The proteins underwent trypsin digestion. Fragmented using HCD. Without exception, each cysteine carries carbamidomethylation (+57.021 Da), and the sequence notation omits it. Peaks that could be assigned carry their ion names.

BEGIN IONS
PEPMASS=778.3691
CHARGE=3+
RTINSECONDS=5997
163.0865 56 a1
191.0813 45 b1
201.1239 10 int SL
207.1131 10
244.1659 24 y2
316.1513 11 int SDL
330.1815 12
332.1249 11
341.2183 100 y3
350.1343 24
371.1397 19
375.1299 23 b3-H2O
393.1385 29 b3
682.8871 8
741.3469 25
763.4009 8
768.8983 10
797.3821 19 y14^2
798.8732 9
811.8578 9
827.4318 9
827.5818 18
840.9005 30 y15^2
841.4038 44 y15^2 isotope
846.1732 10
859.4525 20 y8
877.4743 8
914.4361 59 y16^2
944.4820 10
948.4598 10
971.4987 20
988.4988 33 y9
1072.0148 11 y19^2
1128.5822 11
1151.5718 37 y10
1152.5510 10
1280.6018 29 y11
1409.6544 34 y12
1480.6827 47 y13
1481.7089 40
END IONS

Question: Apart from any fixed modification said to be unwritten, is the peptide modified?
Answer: Yes, it is modified: carbamylation on the N-terminus.

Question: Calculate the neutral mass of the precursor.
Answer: With 1.00728 as the proton mass, (m/z − 1.00728) × 3 = 2332.085 Da.

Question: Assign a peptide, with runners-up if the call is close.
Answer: (carb)-FSDLFSLAEEYEDSSTKPPK
P(correct): 99%
Alternative assignments: -

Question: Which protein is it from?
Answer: Integrator complex subunit 3 (INTS3, Q68E01), residues 967 to 986.

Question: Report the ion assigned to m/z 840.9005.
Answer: The peak at m/z 840.9005 belongs to y15^2, i.e. the last 15 residues (SLAEEYEDSSTKPPK), charge 2+.

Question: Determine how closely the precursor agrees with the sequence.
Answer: Computed m/z 778.3655, giving +4.6 ppm error.